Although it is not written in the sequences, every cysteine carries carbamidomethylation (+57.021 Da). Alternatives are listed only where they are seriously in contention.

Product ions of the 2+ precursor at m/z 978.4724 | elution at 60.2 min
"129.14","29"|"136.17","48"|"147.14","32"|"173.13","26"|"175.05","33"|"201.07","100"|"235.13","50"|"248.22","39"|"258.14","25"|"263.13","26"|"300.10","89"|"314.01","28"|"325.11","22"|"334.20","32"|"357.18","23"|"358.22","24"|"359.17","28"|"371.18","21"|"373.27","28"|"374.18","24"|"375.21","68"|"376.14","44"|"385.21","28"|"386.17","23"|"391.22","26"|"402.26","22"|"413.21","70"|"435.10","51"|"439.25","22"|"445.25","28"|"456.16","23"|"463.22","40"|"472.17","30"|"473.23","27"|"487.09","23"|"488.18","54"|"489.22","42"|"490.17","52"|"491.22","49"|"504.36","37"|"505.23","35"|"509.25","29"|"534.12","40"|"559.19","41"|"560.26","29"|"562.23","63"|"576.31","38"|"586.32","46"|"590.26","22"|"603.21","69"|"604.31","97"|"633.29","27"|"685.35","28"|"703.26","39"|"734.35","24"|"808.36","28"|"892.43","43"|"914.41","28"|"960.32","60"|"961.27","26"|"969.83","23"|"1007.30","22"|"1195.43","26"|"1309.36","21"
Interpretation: AEVYALNTSDGTTAWQTK, probability 99%
Elemental formula: C85H130N22O31; Calculated mass: 1954.9272 Da; Precursor mass error: +1.5 ppm; Observed mass: 1954.930 Da; Order not fixed by the main ion series: A1-E2, L6-N7, T8-S9, G11-T12, W15-Q16
Labelled peaks:
129.14  y1-H2O
136.17  imm Y
147.14  y1
173.13  a2
201.07  b2
248.22  y2
300.10  b3
358.22  y3-H2O
359.17  y3-NH3
445.25  b4-H2O
463.22  b4
504.36  y9 2+
534.12  b5
562.23  y4
633.29  y5
734.35  y6
892.43  y8
1007.30  y9
1195.43  y11

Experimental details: Taxon: Salmonella phage SPN3US. Experimental condition: material: cells; medium: M9CA medium with glucose. The digesting enzyme was trypsin. Acquisition instrument: Orbitrap Fusion Lumos. Expect fragment mass errors of up to 0.5 m/z.